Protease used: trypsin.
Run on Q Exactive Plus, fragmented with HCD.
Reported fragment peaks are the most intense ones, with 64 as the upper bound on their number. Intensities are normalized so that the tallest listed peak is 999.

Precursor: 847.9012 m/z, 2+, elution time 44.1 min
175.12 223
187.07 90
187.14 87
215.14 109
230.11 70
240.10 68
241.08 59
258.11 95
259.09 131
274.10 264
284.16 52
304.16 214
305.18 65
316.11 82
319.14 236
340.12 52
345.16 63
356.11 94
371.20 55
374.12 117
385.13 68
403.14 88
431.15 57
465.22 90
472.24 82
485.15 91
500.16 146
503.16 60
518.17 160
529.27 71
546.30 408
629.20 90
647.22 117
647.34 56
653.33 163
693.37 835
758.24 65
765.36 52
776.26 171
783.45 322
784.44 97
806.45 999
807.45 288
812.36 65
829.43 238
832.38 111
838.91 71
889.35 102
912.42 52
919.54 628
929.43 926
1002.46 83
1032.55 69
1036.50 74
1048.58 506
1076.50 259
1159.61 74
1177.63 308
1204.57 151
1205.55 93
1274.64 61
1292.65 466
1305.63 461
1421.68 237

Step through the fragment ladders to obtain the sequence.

Precursor record: m/z 847.9012 | charge 2+ | neutral mass 1693.788 Da.

Stepping through the y ions from the C-terminus, beginning from water plus a proton (19.018):
y1 175.12: +156.10 = R
y2 304.16: +129.04 = E
y? 546.30: +242.14 = a gap consistent with E + L/I, or K + N
y? 693.37: +147.07 = F
y? 806.45: +113.08 = L/I
y? 919.54: +113.09 = L/I
y? 1048.58: +129.04 = E
y? 1177.63: +129.05 = E
y? 1292.65: +115.02 = D
The whole peptide (MH+) lies 402.15 above the last y ion, matching residues left unassigned

We read the b series from the N-terminus, starting from a proton (1.007):
b? 274.10: +273.09 = a gap consistent with S + W
b? 403.14: +129.04 = E
b? 518.17: +115.03 = D
b? 647.22: +129.05 = E
b? 776.26: +129.04 = E
b? 889.35: +113.09 = L/I

So far the sequence reads {273.09}EDEELLF{242.14}ER, with masses in place of the unread parts. Each L may be isoleucine.

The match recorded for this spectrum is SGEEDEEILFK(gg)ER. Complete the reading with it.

Gap 273.09 -> SGE (273.096)
Gap 242.14 -> K(gg) (242.138)
Its calculated mass is 1693.780 Da, and the precursor gives 1693.788.

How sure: 99%
Peak assignments: 175.12 [y1] | 187.07 [GE internal] | 241.08 [EE-18 internal] | 259.09 [EE internal] | 274.10 [b3] | 304.16 [y2] | 316.11 [GEE internal] | 356.11 [EED-18 internal] | 374.12 [EED internal] | 385.13 [b4-18] | 403.14 [b4] | 500.16 [b5-18] | 503.16 [EEDE internal] | 518.17 [b5] | 546.30 [y3] | 629.20 [b6-18] | 647.22 [b6] | 693.37 [y4] | 758.24 [b7-18] | 776.26 [b7] | 806.45 [y5] | 889.35 [b8] | 919.54 [y6] | 1048.58 [y7] | 1159.61 [y8-18] | 1177.63 [y8] | 1274.64 [y9-18] | 1292.65 [y9]